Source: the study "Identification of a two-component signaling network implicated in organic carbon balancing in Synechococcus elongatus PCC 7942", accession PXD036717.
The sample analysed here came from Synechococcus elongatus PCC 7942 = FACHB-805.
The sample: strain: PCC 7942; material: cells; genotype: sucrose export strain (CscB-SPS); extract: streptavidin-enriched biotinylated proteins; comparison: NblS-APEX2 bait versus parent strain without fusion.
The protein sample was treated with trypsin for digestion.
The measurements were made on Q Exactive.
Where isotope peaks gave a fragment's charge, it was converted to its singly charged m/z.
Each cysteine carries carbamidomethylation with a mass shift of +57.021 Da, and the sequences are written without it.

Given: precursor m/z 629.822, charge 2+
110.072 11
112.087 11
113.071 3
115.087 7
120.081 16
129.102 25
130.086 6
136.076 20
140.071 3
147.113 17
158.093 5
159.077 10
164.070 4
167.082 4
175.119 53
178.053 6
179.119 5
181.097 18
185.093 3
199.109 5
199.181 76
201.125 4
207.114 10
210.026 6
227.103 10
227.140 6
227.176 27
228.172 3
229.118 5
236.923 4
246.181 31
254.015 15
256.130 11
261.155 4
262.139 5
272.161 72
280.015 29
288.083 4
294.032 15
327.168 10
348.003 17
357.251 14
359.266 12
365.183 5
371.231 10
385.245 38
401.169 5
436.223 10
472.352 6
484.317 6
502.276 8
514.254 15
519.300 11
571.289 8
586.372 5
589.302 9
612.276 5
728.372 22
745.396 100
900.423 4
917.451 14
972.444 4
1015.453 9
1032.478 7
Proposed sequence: LIDGDPETSRR - confident, 99%
Molecular formula: C51H87N17O20 | Intensity explained: 40% | Cleavages seen: 5 of 10 | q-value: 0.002 | Protein: FHA domain containing protein (Synpcc7942_0565, Q31QS2) | Residues: 147-157 | Organism: Synechococcus elongatus
Ion assignments: 112.087 [immonium R-NH3], 158.093 [y1-NH3], 175.119 [y1], 199.181 [a2], 227.176 [b2], 288.083 [internal DGD], 401.169 [internal IDGD], 502.276 [y4-NH3], 514.254 [b5], 519.300 [y4], 728.372 [y6-NH3], 745.396 [y6], 900.423 [y8-NH3], 917.451 [y8], 1015.453 [y9-NH3], 1032.478 [y9]